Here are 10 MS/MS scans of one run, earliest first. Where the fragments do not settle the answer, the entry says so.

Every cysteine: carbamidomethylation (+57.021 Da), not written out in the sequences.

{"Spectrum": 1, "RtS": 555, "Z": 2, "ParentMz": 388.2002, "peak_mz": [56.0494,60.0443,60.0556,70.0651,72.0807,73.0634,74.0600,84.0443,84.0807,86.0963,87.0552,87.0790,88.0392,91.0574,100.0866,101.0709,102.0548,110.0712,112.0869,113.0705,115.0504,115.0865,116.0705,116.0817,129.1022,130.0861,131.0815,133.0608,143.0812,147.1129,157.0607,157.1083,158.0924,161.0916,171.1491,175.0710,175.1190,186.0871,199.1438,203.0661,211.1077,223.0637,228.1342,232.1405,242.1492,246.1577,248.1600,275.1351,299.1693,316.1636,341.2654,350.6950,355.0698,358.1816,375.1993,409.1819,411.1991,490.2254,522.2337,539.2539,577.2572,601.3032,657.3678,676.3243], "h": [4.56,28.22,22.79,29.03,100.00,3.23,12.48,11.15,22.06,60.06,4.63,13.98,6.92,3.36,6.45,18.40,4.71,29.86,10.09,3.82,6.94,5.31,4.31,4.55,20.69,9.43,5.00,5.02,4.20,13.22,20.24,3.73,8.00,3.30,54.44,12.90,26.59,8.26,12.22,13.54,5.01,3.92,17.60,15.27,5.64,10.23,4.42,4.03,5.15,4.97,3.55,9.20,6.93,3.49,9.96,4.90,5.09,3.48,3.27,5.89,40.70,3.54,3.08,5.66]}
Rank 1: VVSDEAR, probability 0.95
Neutral mass: 774.386 Da
Interpreted peaks:
175.1190	y1
246.1577	y2
375.1993	y3
490.2254	y4
577.2572	y5
676.3243	y6
199.1438	b2
157.1083	y1-H2O
158.0924	y1-NH3
171.1491	a2
60.0443	imm. S
72.0807	imm. V
84.0443	imm. E-H2O
88.0392	imm. D
102.0548	imm. E
112.0869	imm. R-NH3

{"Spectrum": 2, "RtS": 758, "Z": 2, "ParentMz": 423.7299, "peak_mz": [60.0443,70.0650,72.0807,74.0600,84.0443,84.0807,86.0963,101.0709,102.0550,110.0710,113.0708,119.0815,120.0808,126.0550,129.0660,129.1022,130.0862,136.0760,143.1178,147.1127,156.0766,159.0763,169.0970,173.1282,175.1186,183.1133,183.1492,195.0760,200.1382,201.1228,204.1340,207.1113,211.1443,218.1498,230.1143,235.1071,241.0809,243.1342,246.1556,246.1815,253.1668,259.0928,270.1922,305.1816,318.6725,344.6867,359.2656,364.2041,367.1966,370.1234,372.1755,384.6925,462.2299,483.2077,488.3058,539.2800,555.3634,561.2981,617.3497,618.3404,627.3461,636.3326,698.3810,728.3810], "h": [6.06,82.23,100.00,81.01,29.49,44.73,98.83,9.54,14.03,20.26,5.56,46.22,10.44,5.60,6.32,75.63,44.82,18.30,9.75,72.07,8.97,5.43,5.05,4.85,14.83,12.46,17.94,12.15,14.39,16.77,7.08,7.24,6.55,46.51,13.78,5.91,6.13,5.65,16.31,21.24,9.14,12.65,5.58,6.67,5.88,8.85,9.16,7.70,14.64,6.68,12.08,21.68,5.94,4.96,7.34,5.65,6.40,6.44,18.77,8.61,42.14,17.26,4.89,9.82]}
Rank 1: TQEELVK, probability 0.90
Neutral mass: 845.445 Da
Interpreted peaks:
147.1127	y1
246.1815	y2
359.2656	y3
488.3058	y4
617.3497	y5
230.1143	b2
129.1022	y1-H2O
130.0862	y1-NH3
728.3810	y6-NH3
364.2041	y6-H2O 2+
74.0600	a1
372.1755	int. EEL
72.0807	imm. V
84.0443	imm. E-H2O
84.0807	imm. K-NH3
86.0963	imm. L/I
101.0709	imm. Q
102.0550	imm. E

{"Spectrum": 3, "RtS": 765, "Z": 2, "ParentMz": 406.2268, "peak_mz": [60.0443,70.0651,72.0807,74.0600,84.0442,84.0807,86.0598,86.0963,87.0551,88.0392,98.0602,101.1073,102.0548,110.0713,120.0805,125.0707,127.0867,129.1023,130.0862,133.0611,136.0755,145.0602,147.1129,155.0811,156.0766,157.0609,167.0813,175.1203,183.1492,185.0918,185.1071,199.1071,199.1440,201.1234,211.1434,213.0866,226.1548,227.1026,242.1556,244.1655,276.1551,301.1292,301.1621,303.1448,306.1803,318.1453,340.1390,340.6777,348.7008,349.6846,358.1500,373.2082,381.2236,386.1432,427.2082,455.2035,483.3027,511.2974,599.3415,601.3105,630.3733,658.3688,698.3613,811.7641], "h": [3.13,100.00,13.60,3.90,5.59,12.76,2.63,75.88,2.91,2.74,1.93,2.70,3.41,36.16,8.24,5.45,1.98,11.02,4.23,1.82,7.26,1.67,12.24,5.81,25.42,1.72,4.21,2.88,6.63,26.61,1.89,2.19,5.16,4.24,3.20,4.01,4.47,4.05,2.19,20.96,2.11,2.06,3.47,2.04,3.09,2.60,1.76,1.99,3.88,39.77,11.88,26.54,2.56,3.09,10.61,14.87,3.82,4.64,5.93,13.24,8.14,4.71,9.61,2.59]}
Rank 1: LPGYHPK, probability 0.55
Neutral mass: 810.439 Da
Interpreted peaks:
147.1129	y1
244.1655	y2
381.2236	y3
601.3105	y5
301.1621	y5 2+
698.3613	y6
349.6846	y6 2+
211.1434	b2
129.1023	y1-H2O
130.0862	y1-NH3
226.1548	y2-H2O
183.1492	a2
127.0867	int. PG-CO
155.0811	int. PG
301.1292	int. YH
318.1453	int. PGY
358.1500	int. GYH
455.2035	int. PGYH
70.0651	imm. P
84.0807	imm. K-NH3
86.0963	imm. L/I
101.1073	imm. K
110.0713	imm. H
136.0755	imm. Y

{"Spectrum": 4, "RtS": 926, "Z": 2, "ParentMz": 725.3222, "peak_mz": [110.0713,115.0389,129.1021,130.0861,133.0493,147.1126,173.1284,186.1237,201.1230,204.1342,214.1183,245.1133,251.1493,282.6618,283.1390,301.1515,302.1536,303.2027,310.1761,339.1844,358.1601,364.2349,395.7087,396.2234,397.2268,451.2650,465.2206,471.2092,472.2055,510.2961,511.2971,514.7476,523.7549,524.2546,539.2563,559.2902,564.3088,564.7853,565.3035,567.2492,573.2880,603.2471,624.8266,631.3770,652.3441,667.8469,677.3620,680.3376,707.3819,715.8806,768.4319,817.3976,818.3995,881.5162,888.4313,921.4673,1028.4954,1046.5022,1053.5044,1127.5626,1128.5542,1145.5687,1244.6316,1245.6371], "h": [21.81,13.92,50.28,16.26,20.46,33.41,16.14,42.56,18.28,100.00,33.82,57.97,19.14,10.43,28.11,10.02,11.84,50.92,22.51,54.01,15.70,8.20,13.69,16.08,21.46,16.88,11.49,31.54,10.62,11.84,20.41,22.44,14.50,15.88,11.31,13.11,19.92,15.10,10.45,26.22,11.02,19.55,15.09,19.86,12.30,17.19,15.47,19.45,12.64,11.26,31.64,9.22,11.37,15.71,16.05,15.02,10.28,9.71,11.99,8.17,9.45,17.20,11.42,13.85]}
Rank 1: no reliable match
Neutral mass: 1448.630 Da
Several fragments fit a peptide of similar m/z: LSGGDHIHAGTVVGK [z=2] - y1 147.1126, b2 201.1230, y2 204.1342, y3 303.2027, b6 567.2492, y7 631.3770, b7 680.3376, y8 768.4319, b8 817.3976, y9 881.5162, b9 888.4313, b11 1046.5022, b12 1145.5687, b13 1244.6316

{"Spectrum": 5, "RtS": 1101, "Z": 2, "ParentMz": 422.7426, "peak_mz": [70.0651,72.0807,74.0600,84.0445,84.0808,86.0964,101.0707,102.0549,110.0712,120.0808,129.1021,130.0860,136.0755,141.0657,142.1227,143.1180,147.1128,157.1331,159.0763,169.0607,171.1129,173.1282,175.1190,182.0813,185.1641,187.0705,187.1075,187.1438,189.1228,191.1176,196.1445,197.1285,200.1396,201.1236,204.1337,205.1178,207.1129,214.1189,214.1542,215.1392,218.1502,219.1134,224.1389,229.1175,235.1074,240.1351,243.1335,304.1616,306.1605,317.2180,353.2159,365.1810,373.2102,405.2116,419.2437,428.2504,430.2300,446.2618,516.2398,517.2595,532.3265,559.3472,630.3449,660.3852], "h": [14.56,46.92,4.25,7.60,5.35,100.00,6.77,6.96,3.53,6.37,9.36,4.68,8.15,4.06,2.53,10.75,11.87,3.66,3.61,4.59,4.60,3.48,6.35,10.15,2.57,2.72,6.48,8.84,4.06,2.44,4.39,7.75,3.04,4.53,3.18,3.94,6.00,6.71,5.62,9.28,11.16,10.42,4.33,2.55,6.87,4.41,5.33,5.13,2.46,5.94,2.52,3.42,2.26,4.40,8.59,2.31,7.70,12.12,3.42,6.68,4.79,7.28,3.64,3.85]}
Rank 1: EGVIEVAK, probability 0.90
Neutral mass: 843.471 Da
Interpreted peaks:
147.1128	y1
218.1502	y2
317.2180	y3
446.2618	y4
559.3472	y5
187.0705	b2
129.1021	y1-H2O
130.0860	y1-NH3
200.1396	y2-H2O
201.1236	y2-NH3
428.2504	y4-H2O
169.0607	b2-H2O
102.0549	a1
159.0763	a2
143.1180	int. VA-CO
171.1129	int. VA
215.1392	int. IE-CO
229.1175	int. EV
243.1335	int. IE
72.0807	imm. V
84.0445	imm. E-H2O
84.0808	imm. K-NH3
86.0964	imm. L/I

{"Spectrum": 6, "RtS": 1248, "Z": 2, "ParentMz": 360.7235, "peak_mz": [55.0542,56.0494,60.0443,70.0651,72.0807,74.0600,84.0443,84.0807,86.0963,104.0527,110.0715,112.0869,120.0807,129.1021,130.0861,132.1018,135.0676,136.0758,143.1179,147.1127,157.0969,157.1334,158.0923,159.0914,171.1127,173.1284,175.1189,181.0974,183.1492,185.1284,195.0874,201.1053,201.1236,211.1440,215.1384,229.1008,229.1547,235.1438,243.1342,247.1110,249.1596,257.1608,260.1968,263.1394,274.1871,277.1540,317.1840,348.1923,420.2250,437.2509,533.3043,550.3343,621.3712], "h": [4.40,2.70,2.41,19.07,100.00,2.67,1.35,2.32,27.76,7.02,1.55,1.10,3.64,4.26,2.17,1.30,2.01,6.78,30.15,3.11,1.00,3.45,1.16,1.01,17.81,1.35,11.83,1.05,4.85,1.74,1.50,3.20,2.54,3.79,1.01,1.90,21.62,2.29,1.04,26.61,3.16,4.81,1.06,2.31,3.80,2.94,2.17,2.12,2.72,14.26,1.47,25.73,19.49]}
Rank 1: no peptide assigned
Neutral mass: 719.432 Da

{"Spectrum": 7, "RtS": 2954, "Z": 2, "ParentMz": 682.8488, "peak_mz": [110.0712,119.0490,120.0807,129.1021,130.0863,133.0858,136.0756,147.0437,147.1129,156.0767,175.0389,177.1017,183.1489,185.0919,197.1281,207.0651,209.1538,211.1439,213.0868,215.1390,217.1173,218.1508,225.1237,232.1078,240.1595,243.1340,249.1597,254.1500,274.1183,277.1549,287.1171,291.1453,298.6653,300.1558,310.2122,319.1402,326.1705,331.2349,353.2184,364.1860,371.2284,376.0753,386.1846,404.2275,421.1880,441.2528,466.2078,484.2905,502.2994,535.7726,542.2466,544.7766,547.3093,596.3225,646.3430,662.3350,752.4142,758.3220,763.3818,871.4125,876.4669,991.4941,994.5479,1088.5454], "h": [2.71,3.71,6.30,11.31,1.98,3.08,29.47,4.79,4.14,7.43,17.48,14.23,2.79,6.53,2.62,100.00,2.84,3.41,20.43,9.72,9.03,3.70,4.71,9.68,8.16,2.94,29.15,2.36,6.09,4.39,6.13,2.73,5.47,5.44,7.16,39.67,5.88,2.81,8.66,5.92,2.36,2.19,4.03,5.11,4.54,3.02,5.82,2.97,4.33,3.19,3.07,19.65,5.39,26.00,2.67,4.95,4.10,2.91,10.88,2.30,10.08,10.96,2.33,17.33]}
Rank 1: SKAVSETSDELAK, probability 0.60
Neutral mass: 1363.683 Da
Interpreted peaks:
147.1129	y1
218.1508	y2
331.2349	y3
662.3350	y6
763.3818	y7
129.1021	y1-H2O
130.0863	y1-NH3

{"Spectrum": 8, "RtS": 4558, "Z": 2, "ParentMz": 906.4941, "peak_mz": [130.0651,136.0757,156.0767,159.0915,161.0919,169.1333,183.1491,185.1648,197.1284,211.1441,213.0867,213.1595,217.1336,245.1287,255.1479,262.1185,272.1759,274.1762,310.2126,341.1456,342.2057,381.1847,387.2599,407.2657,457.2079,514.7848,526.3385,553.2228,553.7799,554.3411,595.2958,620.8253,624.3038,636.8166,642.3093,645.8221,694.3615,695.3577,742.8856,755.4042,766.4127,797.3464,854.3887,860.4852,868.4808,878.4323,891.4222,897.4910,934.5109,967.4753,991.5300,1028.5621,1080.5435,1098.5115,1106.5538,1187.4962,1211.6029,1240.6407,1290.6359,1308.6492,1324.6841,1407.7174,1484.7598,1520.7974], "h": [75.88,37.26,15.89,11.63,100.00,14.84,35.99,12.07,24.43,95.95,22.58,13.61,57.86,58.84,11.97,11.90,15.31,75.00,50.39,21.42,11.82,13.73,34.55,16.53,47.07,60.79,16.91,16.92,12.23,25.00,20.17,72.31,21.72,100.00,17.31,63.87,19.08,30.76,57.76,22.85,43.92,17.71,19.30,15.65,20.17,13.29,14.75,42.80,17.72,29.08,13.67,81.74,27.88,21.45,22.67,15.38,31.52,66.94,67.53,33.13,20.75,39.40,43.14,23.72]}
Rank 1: unidentified
Neutral mass: 1810.974 Da

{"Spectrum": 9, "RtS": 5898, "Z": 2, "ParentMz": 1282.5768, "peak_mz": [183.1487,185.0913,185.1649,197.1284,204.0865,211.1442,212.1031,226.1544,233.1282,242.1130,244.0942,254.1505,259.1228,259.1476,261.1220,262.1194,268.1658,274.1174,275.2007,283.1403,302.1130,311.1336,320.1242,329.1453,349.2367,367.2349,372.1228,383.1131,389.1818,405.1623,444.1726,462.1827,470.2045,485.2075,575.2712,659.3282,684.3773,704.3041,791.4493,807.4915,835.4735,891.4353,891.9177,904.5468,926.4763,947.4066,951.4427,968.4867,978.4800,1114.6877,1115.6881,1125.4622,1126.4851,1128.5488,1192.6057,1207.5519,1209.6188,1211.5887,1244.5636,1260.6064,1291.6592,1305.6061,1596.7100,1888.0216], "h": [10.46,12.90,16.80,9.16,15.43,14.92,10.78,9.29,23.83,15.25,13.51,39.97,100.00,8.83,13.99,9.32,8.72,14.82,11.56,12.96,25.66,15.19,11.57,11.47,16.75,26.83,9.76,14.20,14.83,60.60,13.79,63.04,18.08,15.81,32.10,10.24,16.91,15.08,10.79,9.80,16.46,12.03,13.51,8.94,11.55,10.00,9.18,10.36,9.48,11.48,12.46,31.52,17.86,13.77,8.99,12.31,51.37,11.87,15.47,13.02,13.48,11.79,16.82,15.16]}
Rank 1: none found
Neutral mass: 2563.139 Da

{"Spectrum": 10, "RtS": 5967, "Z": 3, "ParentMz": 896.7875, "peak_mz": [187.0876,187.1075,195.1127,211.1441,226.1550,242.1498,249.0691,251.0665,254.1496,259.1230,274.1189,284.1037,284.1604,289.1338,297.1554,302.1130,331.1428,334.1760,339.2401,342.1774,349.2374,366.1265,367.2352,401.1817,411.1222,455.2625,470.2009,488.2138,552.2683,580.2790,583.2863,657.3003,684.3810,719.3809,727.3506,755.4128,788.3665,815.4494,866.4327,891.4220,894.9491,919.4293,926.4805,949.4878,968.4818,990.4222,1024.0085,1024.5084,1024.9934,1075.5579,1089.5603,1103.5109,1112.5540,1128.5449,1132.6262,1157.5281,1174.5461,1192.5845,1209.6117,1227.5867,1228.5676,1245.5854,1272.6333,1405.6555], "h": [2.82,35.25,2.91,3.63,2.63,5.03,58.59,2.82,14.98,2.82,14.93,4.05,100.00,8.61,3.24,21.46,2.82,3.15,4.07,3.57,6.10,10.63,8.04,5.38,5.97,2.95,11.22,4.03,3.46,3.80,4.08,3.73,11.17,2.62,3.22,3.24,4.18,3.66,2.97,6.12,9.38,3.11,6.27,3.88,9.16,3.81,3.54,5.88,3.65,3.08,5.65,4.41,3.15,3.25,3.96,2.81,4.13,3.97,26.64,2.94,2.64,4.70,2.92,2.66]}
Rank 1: unidentified
Neutral mass: 2687.341 Da

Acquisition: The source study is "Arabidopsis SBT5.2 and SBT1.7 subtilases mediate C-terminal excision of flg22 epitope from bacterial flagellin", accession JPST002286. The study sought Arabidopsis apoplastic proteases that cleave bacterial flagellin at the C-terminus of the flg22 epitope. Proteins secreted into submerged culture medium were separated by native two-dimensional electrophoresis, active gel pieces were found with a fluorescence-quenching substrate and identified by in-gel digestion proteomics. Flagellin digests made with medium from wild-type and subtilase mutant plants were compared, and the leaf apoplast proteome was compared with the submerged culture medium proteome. Apoplastic fluid or o-chlorophenol-extracted culture medium proteins (or gel pieces) reduced with TCEP, alkylated, Lys-C/trypsin digested, C18 desalted; flagellin digests extracted without trypsin. Nano-LC C18, Q Exactive DDA, HCD top10. Recorded for this sample: organism: Arabidopsis thaliana; strain: Columbia; material: leaf apoplastic fluid; genotype: wild type; extract: Lys-C/trypsin digest. Proteins were proteolysed with trypsin. Fragment spectra were generated by HCD and measured on Q Exactive.